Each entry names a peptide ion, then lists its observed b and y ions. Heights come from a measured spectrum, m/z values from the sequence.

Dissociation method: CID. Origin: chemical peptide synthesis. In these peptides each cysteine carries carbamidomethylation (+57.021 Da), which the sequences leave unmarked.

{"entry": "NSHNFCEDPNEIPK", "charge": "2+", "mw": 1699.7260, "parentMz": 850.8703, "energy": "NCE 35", "peaks": [[244.17,7,"y_2"],[339.14,5,"b_3"],[357.25,7,"y_3"],[453.18,5,"b_4"],[471.23,14,"y_8(2+)"],[486.29,3,"y_4"],[502.68,5,"b_8(2+)"],[551.21,1,"b_9(2+)"],[600.25,10,"b_5"],[608.23,2,"b_10(2+)"],[624.78,2,"y_10(2+)"],[672.75,9,"b_11(2+)"],[681.80,3,"y_11(2+)"],[697.39,66,"y_6"],[729.29,6,"b_12(2+)"],[750.33,100,"y_12(2+)"],[760.28,7,"b_6"],[777.82,7,"b_13(2+)"],[793.85,17,"y_13(2+)"],[812.41,13,"y_7"],[889.33,10,"b_7"],[941.46,8,"y_8"],[1004.35,59,"b_8"],[1101.41,19,"b_9"],[1215.45,2,"b_10"],[1248.56,15,"y_10"],[1344.49,10,"b_11"],[1362.60,22,"y_11"],[1457.58,51,"b_12"],[1499.66,2,"y_12"],[1554.63,2,"b_13"]]}

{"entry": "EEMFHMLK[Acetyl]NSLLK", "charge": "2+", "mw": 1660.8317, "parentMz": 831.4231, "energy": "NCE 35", "peaks": [[259.09,4,"b_2"],[260.20,10,"y_2"],[373.28,7,"y_3"],[390.13,7,"b_3"],[429.28,1,"y_7(2+)"],[460.31,13,"y_4"],[537.20,4,"b_4"],[544.75,6,"b_8(2+)"],[563.33,56,"y_9(2+)"],[574.36,37,"y_5"],[601.77,2,"b_9(2+)"],[636.86,45,"y_10(2+)"],[645.29,15,"b_10(2+)"],[674.26,35,"b_5"],[702.38,73,"y_11(2+)"],[744.46,61,"y_6"],[758.37,12,"b_12(2+)"],[766.90,21,"y_12(2+)"],[805.30,41,"b_6"],[857.55,76,"y_7"],[918.38,30,"b_7"],[988.59,100,"y_8"],[1088.49,30,"b_8"],[1125.64,78,"y_9"],[1202.53,12,"b_9"],[1272.71,24,"y_10"],[1289.57,6,"b_10"],[1402.65,13,"b_11"],[1403.75,12,"y_11"],[1515.73,27,"b_12"]]}

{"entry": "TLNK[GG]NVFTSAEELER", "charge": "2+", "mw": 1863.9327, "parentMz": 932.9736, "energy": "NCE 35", "peaks": [[304.16,3,"y_2"],[417.25,11,"y_3"],[466.25,2,"b_7(2+)"],[546.29,15,"y_4"],[571.32,13,"b_4"],[675.33,16,"y_5"],[685.36,7,"b_5"],[746.37,20,"y_6"],[768.89,18,"y_12(2+)"],[784.43,33,"b_6"],[825.91,66,"y_13(2+)"],[833.40,40,"y_7"],[845.92,1,"b_14(2+)"],[882.45,4,"y_14(2+)"],[934.45,1,"y_8"],[1032.55,12,"b_8"],[1081.52,100,"y_9"],[1119.58,4,"b_9"],[1180.58,24,"y_10"],[1190.62,6,"b_10"],[1294.63,33,"y_11"],[1319.66,5,"b_11"],[1448.70,4,"b_12"],[1536.77,4,"y_12"],[1561.79,4,"b_13"],[1650.81,1,"y_13"],[1690.83,5,"b_14"]]}

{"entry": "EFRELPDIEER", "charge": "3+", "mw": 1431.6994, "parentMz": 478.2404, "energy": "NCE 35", "peaks": [[175.12,2,"y_1"],[217.11,1,"b_3(2+)"],[273.65,8,"y_4(2+)"],[304.16,10,"y_2"],[331.16,1,"y_5(2+)"],[338.18,5,"b_5(2+)"],[379.69,100,"y_6(2+)"],[386.70,6,"b_6(2+)"],[433.20,29,"y_3"],[436.23,4,"y_7(2+)"],[444.22,6,"b_7(2+)"],[500.76,6,"b_8(2+)"],[546.29,13,"y_4"],[565.28,2,"b_9(2+)"],[578.80,2,"y_9(2+)"],[661.32,13,"y_5"],[675.35,11,"b_5"],[758.37,23,"y_6"],[887.43,1,"b_7"]]}

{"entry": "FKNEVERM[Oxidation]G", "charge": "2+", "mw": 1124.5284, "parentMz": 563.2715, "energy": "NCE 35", "peaks": [[276.17,31,"b_2"],[379.18,10,"y_3"],[390.21,12,"b_3"],[452.24,10,"b_7(2+)"],[489.74,31,"y_8(2+)"],[508.22,27,"y_4"],[519.26,12,"b_4"],[525.76,6,"b_8(2+)"],[607.29,22,"y_5"],[618.32,10,"b_5"],[736.33,24,"y_6"],[747.37,6,"b_6"],[850.37,100,"y_7"],[903.47,6,"b_7"]]}

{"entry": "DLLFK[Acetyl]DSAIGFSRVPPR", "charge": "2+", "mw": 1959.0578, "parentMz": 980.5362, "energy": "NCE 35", "peaks": [[342.20,1,"b_3"],[369.22,12,"y_3"],[458.26,2,"y_8(2+)"],[468.29,4,"y_4"],[550.32,1,"y_10(2+)"],[593.84,50,"y_11(2+)"],[651.35,5,"y_12(2+)"],[659.38,2,"b_5"],[711.43,2,"y_6"],[736.40,2,"y_13(2+)"],[774.40,3,"b_6"],[809.94,3,"y_14(2+)"],[844.95,2,"b_15(2+)"],[858.49,2,"y_7"],[866.48,5,"y_15(2+)"],[893.48,2,"b_16(2+)"],[915.52,7,"y_8"],[923.02,100,"y_16(2+)"],[932.47,2,"b_8"],[1028.60,1,"y_9"],[1045.56,1,"b_9"],[1099.64,1,"y_10"],[1186.67,8,"y_11"],[1301.70,1,"y_12"],[1492.78,4,"b_13"],[1591.85,7,"b_14"]]}

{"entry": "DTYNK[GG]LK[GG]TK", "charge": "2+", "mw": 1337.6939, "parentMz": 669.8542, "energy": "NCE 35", "peaks": [[217.08,2,"b_2"],[248.16,15,"y_2"],[380.15,1,"b_3"],[423.26,3,"y_5(2+)"],[480.29,12,"y_6(2+)"],[490.30,33,"y_3"],[494.19,3,"b_4"],[546.28,3,"b_7(2+)"],[561.82,70,"y_7(2+)"],[596.80,3,"b_8(2+)"],[603.38,60,"y_4"],[612.34,100,"y_8(2+)"],[736.33,12,"b_5"],[845.52,22,"y_5"],[849.41,11,"b_6"],[959.56,21,"y_6"],[1091.55,23,"b_7"],[1122.63,5,"y_7"],[1192.60,10,"b_8"]]}

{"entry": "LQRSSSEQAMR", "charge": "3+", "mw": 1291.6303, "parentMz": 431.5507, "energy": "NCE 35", "peaks": [[175.12,18,"y_1"],[189.10,3,"y_3(2+)"],[199.63,1,"b_3(2+)"],[242.15,5,"b_2"],[243.15,3,"b_4(2+)"],[253.13,9,"y_4(2+)"],[286.66,5,"b_5(2+)"],[306.16,28,"y_2"],[317.65,4,"y_5(2+)"],[330.18,8,"b_6(2+)"],[361.17,11,"y_6(2+)"],[377.20,100,"y_3"],[394.70,47,"b_7(2+)"],[398.25,15,"b_3"],[404.68,6,"y_7(2+)"],[458.73,28,"b_8(2+)"],[485.28,9,"b_4"],[494.25,13,"b_9(2+)"],[505.26,95,"y_4"],[526.25,39,"y_9(2+)"],[559.77,6,"b_10(2+)"],[572.32,19,"b_5"],[590.28,41,"y_10(2+)"],[634.30,20,"y_5"],[659.35,13,"b_6"],[721.33,8,"y_6"],[788.39,14,"b_7"]]}

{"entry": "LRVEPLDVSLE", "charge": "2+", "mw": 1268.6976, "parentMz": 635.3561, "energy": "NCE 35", "peaks": [[261.14,25,"y_2"],[270.19,2,"b_2"],[348.18,33,"y_3"],[354.72,4,"b_6(2+)"],[369.26,2,"b_3"],[412.24,3,"b_7(2+)"],[447.24,26,"y_4"],[461.77,13,"b_8(2+)"],[498.30,39,"b_4"],[505.29,35,"b_9(2+)"],[562.27,75,"y_5"],[578.81,5,"y_10(2+)"],[595.36,8,"b_5"],[675.36,2,"y_6"],[708.44,13,"b_6"],[772.41,40,"y_7"],[823.47,31,"b_7"],[901.45,3,"y_8"],[922.54,100,"b_8"],[1000.52,7,"y_9"],[1009.57,68,"b_9"],[1122.65,36,"b_10"]]}

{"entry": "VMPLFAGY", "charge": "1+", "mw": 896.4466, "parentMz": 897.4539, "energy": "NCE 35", "peaks": [[441.25,2,"b_4"],[457.21,7,"y_4"],[588.32,13,"b_5"],[659.36,38,"b_6"],[667.34,100,"y_6"],[716.38,20,"b_7"]]}

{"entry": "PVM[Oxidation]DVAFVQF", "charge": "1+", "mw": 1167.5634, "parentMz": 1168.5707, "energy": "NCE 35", "peaks": [[344.16,7,"b_3"],[459.19,29,"b_4"],[540.28,7,"y_4"],[558.26,22,"b_5"],[611.32,9,"y_5"],[629.30,31,"b_6"],[710.39,2,"y_6"],[776.36,71,"b_7"],[875.43,100,"b_8"],[972.45,2,"y_8"],[1003.49,55,"b_9"]]}

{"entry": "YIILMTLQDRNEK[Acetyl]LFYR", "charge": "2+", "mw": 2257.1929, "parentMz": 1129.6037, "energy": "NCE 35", "peaks": [[338.18,5,"y_2"],[390.24,11,"b_3"],[485.25,7,"y_3"],[503.32,6,"b_4"],[584.32,39,"y_8(2+)"],[598.33,20,"y_4"],[624.34,3,"b_10(2+)"],[634.36,3,"b_5"],[641.83,3,"y_9(2+)"],[681.37,4,"b_11(2+)"],[705.86,9,"y_10(2+)"],[735.41,9,"b_6"],[762.40,6,"y_11(2+)"],[768.44,100,"y_5"],[812.93,18,"y_12(2+)"],[830.94,16,"b_13(2+)"],[848.49,13,"b_7"],[878.45,9,"y_13(2+)"],[887.48,7,"b_14(2+)"],[897.48,24,"y_6"],[934.99,7,"y_14(2+)"],[976.55,7,"b_8"],[1011.53,69,"y_7"],[1042.55,5,"b_16(2+)"],[1091.58,24,"b_9"],[1167.63,88,"y_8"],[1247.68,18,"b_10"],[1282.65,3,"y_9"],[1361.72,21,"b_11"],[1410.71,2,"y_10"],[1490.77,60,"b_12"],[1660.87,17,"b_13"],[1755.88,2,"y_13"],[1773.96,15,"b_14"],[1921.03,9,"b_15"]]}

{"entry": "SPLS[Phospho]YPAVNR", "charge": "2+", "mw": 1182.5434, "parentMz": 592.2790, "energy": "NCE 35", "peaks": [[175.12,2,"y_1"],[185.09,3,"b_2"],[289.16,14,"y_2"],[298.18,11,"b_3"],[360.20,2,"y_6(2+)"],[388.23,11,"y_3"],[443.69,4,"y_7(2+)"],[459.27,7,"y_4"],[465.17,3,"b_4"],[500.24,19,"y_8(2+)"],[548.76,23,"y_9(2+)"],[556.32,100,"y_5"],[628.24,6,"b_5"],[719.38,27,"y_6"],[796.33,2,"b_7"],[886.38,19,"y_7"],[895.40,1,"b_8"],[999.47,4,"y_8"],[1009.44,2,"b_9"]]}

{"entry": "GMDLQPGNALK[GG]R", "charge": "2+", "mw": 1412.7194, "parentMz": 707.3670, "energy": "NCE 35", "peaks": [[304.10,9,"b_3"],[417.26,12,"y_2"],[435.25,3,"y_7(2+)"],[530.34,3,"y_3"],[545.24,14,"b_5"],[555.82,3,"y_9(2+)"],[601.38,4,"y_4"],[613.34,6,"y_10(2+)"],[642.29,2,"b_6"],[678.86,3,"y_11(2+)"],[699.31,8,"b_7"],[715.42,1,"y_5"],[772.44,3,"y_6"],[813.36,1,"b_8"],[869.50,100,"y_7"],[884.39,1,"b_9"],[997.55,8,"y_8"],[1239.61,2,"b_11"]]}